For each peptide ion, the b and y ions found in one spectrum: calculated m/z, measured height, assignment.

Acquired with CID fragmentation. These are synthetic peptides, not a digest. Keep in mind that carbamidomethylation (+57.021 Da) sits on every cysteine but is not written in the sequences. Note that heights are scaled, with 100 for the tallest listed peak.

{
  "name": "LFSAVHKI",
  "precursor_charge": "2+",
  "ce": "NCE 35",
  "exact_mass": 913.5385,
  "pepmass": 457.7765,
  "m_z": [260.1969,261.1598,327.7003,328.1818,348.1918,392.2292,397.2558,401.2345,419.2289,496.3242,518.2973,567.3613,654.3933,655.3562,783.4512,801.4617],
  "RelativeIntensity": [10,28,7,2,6,11,11,41,2,8,2,8,100,36,6,12],
  "ann": ["y(2)","b(2)","y(6)++","b(6)++","b(3)","b(7)++","y(3)","y(7)++","b(4)","y(4)","b(5)","y(5)","y(6)","b(6)","b(7)","y(7)"]
}

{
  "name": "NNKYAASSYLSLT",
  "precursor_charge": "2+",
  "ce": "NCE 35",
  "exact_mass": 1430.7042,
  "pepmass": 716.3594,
  "m_z": [229.0931,233.1496,320.1816,357.1881,433.2657,500.2302,520.2514,556.7722,591.2885,596.3290,600.2882,602.3164,656.8303,659.3379,662.3256,683.3610,749.3577,770.3931,836.3897,841.4302,912.4673,999.4531,1075.5306,1112.5371,1199.5691,1203.6256,1312.6532],
  "RelativeIntensity": [3,7,11,11,10,3,19,9,100,19,38,4,69,5,68,26,37,34,20,34,11,26,13,65,29,8,2],
  "ann": ["b(2)","y(2)","y(3)","b(3)","y(4)","b(9)++","b(4)","b(10)++","b(5)","y(5)","b(11)++","y(11)++","b(12)++","y(12)++","b(6)","y(6)","b(7)","y(7)","b(8)","y(8)","y(9)","b(9)","y(10)","b(10)","b(11)","y(11)","b(12)"]
}

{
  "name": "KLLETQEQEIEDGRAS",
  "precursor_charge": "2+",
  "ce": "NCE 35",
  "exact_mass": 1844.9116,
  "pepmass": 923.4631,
  "m_z": [333.1881,355.2704,390.2096,438.7065,484.3130,485.7638,502.7358,505.2365,550.2852,567.2571,585.3607,634.2791,681.8102,713.4192,728.8619,746.3315,747.3632,757.3727,802.8735,835.4232,842.4618,859.4156,870.9418,876.4058,970.5204,1004.4644,1099.5630,1133.5070,1212.6471,1261.5656,1341.6897,1362.6132,1456.7166,1491.6558,1513.7380,1604.7399,1717.8239],
  "RelativeIntensity": [3,10,95,2,14,2,2,42,2,13,8,65,3,15,2,2,66,2,10,51,37,18,75,44,21,58,35,66,48,50,37,100,96,51,2,45,18],
  "ann": ["y(3)","b(3)","y(4)","y(8)++","b(4)","b(8)++","y(9)++","y(5)","b(9)++","y(10)++","b(5)","y(6)","y(12)++","b(6)","b(12)++","y(13)++","y(7)","b(13)++","y(14)++","b(14)++","b(7)","y(15)++","b(15)++","y(8)","b(8)","y(9)","b(9)","y(10)","b(10)","y(11)","b(11)","y(12)","b(12)","y(13)","b(13)","y(14)","y(15)"]
}

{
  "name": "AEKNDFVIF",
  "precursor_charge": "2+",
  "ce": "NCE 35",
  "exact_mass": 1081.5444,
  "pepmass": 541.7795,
  "m_z": [166.0863,201.0870,279.1703,329.1819,378.2387,402.6980,441.7396,443.2249,459.2400,525.3071,558.2518,705.3203,804.3887,882.4720,917.4727],
  "RelativeIntensity": [11,3,54,2,4,6,2,1,53,6,4,7,100,9,45],
  "ann": ["y(1)","b(2)","y(2)","b(3)","y(3)","b(7)++","y(7)++","b(4)","b(8)++","y(4)","b(5)","b(6)","b(7)","y(7)","b(8)"]
}

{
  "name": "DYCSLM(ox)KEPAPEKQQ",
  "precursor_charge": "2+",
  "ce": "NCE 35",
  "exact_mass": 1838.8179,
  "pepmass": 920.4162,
  "m_z": [275.1350,279.0975,399.2112,403.2299,439.1282,457.6910,526.1602,532.2725,601.2977,606.2572,629.3253,639.2443,654.7836,657.8397,700.3624,701.3558,719.3049,781.3711,783.3524,786.2797,797.4152,847.3817,862.9028,926.4578,1043.4172,1054.5527,1140.4700,1201.5881,1211.5071,1314.6722,1401.7042,1437.6025,1565.6974],
  "RelativeIntensity": [3,2,1,14,5,1,3,2,2,1,93,5,1,3,6,13,2,22,4,14,100,56,89,5,71,23,5,19,83,4,7,15,16],
  "ann": ["y(2)","b(2)","y(7)++","y(3)","b(3)","b(7)++","b(4)","y(4)","y(10)++","b(10)++","y(5)","b(5)","b(11)++","y(11)++","y(6)","y(12)++","b(12)++","y(13)++","b(13)++","b(6)","y(7)","b(14)++","y(14)++","y(8)","b(8)","y(9)","b(9)","y(10)","b(10)","y(11)","y(12)","b(12)","b(13)"]
}

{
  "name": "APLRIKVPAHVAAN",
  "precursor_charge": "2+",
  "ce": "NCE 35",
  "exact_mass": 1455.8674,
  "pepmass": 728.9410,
  "m_z": [374.2034,438.2823,510.3035,511.2623,542.3429,551.3664,582.2994,588.3540,591.8771,627.3957,644.8961,662.9142,679.3522,693.4224,778.4206,875.5825,906.5156,946.6196,1019.5997,1083.6786,1182.7469],
  "RelativeIntensity": [2,3,1,4,19,2,2,2,40,47,1,100,49,4,51,2,2,7,3,6,3],
  "ann": ["y(4)","b(4)","y(10)++","y(5)","b(10)++","b(5)","y(6)","y(11)++","b(11)++","b(12)++","y(12)++","b(13)++","y(7)","y(13)++","y(8)","b(8)","y(9)","b(9)","y(10)","b(10)","b(11)"]
}

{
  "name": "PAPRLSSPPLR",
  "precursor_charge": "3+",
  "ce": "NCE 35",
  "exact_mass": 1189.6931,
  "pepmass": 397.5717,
  "m_z": [169.0972,241.6579,311.6872,355.2032,385.2558,452.2560,482.3085,508.7980,511.8089,547.3275],
  "RelativeIntensity": [9,3,1,2,6,2,4,1,100,12],
  "ann": ["b(2)","y(4)++","b(6)++","b(7)++","y(3)","b(9)++","y(4)","b(10)++","y(9)++","y(10)++"]
}

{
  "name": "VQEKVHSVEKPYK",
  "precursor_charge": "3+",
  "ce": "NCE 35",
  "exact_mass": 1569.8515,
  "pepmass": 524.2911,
  "m_z": [228.1343,357.1768,361.2032,382.2211,404.7192,407.2289,425.7371,454.2534,485.2718,494.2665,518.7747,535.3239,543.8007,582.8222,584.3402,607.8482,631.3486,664.3665,672.3695,712.8802,721.3992,736.3988,763.4349,850.4669,987.5258,1164.6372],
  "RelativeIntensity": [22,5,7,2,7,5,14,5,31,14,100,9,4,4,2,14,2,18,59,23,24,18,7,12,2,1],
  "ann": ["b(2)","b(3)","b(6)++","y(6)++","b(7)++","y(3)","y(7)++","b(8)++","b(4)","y(8)++","b(9)++","y(4)","y(9)++","b(10)++","b(5)","y(10)++","b(11)++","y(5)","y(11)++","b(12)++","b(6)","y(12)++","y(6)","y(7)","y(8)","b(10)"]
}

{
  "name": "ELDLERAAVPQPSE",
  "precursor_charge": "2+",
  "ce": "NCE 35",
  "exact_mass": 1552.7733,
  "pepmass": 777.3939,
  "m_z": [332.1452,557.2566,656.3250,703.8674,898.4629,997.5313,1222.6426],
  "RelativeIntensity": [16,71,13,2,14,100,10],
  "ann": ["y(3)","y(5)","y(6)","b(13)++","b(8)","b(9)","b(11)"]
}